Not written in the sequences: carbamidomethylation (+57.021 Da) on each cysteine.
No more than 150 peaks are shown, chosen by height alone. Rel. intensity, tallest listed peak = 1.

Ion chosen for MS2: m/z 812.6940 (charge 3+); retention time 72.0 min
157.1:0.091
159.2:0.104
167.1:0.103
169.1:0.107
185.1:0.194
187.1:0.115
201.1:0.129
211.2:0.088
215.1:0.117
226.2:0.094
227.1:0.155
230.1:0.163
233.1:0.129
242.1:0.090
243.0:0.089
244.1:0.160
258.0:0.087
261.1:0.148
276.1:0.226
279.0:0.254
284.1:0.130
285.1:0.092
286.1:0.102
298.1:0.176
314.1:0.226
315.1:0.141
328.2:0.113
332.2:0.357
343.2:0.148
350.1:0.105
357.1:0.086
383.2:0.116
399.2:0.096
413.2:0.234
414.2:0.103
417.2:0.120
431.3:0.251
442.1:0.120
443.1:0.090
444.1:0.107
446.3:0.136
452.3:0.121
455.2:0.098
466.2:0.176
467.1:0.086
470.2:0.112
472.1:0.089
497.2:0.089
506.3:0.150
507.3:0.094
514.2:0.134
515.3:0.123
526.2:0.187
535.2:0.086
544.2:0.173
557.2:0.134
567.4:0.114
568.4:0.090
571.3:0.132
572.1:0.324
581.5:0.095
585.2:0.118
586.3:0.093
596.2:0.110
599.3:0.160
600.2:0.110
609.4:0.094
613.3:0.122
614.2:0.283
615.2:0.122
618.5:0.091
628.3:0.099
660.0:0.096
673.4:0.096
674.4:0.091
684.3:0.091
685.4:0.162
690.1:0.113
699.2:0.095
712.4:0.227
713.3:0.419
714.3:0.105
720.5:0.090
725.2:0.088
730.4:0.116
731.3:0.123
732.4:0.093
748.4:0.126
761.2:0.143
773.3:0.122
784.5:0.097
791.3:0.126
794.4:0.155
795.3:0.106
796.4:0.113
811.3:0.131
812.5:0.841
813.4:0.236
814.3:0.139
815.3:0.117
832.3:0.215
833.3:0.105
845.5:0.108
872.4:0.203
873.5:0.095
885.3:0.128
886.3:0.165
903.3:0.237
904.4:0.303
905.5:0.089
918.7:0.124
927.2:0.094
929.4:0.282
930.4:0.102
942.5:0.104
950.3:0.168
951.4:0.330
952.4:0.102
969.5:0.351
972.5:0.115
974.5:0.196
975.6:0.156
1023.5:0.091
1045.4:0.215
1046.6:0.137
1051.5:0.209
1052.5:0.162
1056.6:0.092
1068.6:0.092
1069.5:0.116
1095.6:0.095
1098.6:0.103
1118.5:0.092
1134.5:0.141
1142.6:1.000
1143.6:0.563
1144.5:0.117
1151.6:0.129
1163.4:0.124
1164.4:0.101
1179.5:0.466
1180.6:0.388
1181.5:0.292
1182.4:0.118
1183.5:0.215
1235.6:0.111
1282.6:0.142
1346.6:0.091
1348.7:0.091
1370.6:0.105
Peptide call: QSDEN(deam)GEAAYDLPAEDWIVANK
How sure: 0.85
Modified residues: deamidation on N5
Elemental formula: C105H154N26O41
Theoretical neutral mass: 2435.0765 Da
Mass error: -6.7 ppm
Share of listed intensity explained: 25%
Bonds covered: 14 of 21
From protein: Myosin-binding protein C, slow-type (MYBPC1, Q00872)
Protein's organism: Homo sapiens
Order taken from the database: Q1-E7, N21-K22
Identified fragments:
* 261.1 = y2+
* 332.2 = y3+
* 431.3 = y4+
* 544.2 = y5+
* 730.4 = y6+
* 845.5 = y7+
* 974.5 = y8+
* 1045.4 = y9+
* 1142.6 = y10+
* 572.1 = y10++
* 628.3 = y11++
* 1370.6 = y12+
* 761.2 = b7+
* 832.3 = b8+
* 903.3 = b9+
* 796.4 = b15++
* 244.1 = y2-NH3+
* 614.2 = b6-H2O+
* 885.3 = b9-H2O+
* 886.3 = b9-NH3+
* 314.1 = b3-NH3+ or y3-H2O+
* 159.2 = immonium W
* 833.3 = b8+ iso1
* 975.6 = y8+ iso1
* 1046.6 = y9+ iso1
* 1143.6 = y10+ iso1

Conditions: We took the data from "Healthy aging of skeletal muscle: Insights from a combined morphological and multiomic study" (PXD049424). The sample was sourced from Homo sapiens. The sample: material: skeletal muscle biopsy; clinical group: healthy (no neuromuscular disorder); extract: whole tissue protein lysate, tryptic digest. The proteins were cleaved with trypsin. Instrument = Orbitrap Fusion Lumos; fragmentation = HCD. Fragments were measured at unit resolution, so match them within 0.5 m/z.